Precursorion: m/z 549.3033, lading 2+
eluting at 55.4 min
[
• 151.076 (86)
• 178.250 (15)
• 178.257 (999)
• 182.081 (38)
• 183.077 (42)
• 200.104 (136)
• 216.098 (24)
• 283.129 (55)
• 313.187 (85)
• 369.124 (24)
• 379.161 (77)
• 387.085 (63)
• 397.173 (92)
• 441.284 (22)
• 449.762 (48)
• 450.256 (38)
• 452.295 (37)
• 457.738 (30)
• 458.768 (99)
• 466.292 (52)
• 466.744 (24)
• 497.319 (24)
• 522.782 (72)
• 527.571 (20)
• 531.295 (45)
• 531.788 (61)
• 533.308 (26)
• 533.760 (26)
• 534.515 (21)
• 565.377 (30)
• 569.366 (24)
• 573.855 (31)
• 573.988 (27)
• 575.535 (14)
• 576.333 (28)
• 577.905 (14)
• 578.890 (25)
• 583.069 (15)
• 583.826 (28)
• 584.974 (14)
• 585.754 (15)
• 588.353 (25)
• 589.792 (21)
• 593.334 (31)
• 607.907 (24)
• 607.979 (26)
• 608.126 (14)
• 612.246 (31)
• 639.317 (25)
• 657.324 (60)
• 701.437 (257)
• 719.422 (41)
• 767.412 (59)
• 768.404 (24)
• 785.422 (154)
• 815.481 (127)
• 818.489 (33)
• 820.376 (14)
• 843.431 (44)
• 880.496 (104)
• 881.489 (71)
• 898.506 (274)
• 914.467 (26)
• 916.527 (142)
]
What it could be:
1. AQIKFLNTY - high, 99%
Mods: none; Monoisotopic mass: 1096.5917 Da; Error: +0.3 ppm; Matched intensity: 46%; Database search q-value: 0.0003; Source protein: Paraneoplastic antigen Ma1 (PNMA1, Q8ND90); Position in protein: 246-254; Organism: Homo sapiens; Stretches of unproven order: A1-Q2
Peak identities: {"182.081": "y1", "183.077": "b2-NH3", "200.104": "b2", "216.098": "internal-NT", "283.129": "y2", "313.187": "b3", "379.161": "y3-H2O", "397.173": "y3", "441.284": "b4", "449.762": "y7++", "450.256": "b8-NH3++", "458.768": "b8++", "588.353": "b5", "639.317": "y5-H2O", "657.324": "y5", "701.437": "b6", "767.412": "y6-H2O", "785.422": "y6", "815.481": "b7", "880.496": "y7-H2O", "898.506": "y7", "916.527": "b8"}

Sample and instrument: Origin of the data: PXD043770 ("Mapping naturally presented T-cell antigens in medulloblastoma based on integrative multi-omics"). The biological material was derived from Homo sapiens. Sample details: material: brain tumor tissue; clinical group: medulloblastoma; extract: HLA class I immunoprecipitation (W6/32). The peptides went into the measurement without being digested by a protease. Fragmentation by CID; spectra measured on Orbitrap Fusion Lumos.